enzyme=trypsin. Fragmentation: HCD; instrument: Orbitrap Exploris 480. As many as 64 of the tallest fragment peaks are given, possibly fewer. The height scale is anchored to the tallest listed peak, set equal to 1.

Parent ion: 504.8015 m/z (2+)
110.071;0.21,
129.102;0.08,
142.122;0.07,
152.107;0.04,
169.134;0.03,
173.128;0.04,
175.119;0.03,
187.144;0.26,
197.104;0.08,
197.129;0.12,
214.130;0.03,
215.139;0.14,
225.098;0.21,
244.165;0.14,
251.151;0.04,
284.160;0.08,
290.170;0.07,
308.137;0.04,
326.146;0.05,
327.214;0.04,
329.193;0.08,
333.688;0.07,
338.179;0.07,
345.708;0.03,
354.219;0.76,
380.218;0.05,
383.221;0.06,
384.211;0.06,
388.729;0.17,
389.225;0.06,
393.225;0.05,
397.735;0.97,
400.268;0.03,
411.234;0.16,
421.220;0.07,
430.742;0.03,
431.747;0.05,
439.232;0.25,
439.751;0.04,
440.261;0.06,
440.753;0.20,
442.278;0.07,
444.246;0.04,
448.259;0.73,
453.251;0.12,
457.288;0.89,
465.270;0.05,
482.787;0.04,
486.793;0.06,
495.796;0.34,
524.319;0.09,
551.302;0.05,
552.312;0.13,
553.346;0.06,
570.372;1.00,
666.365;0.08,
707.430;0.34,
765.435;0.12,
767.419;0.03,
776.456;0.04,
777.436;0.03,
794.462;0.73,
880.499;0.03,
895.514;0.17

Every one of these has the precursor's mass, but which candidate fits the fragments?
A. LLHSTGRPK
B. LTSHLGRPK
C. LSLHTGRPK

Best fit: B

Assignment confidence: very strong, 99%
Assignments: 110.071 (imm(H)), 129.102 (y1-H2O), 187.144 (a2), 197.104 (internal SH-CO), 197.129 (b2-H2O), 214.130 (internal GR), 215.139 (b2), 225.098 (internal SH), 244.165 (y2), 251.151 (internal HL), 284.160 (b3-H2O), 308.137 (internal TSH-H2O), 326.146 (internal TSH), 327.214 (internal LGR), 345.708 (y6-NH3++), 354.219 (y6++), 383.221 (b7++), 388.729 (y7-H2O++), 389.225 (y7-NH3++), 397.735 (y7++), 400.268 (y3), 411.234 (a4), 421.220 (b4-H2O), 431.747 (b8++), 439.232 (b4), 440.261 (y4-NH3), 448.259 (y8++), 457.288 (y4), 495.796 (precursor-H2O++), 524.319 (a5), 552.312 (b5), 553.346 (y5-NH3), 570.372 (y5), 707.430 (y6), 765.435 (b7), 776.456 (y7-H2O), 777.436 (y7-NH3), 794.462 (y7), 895.514 (y8)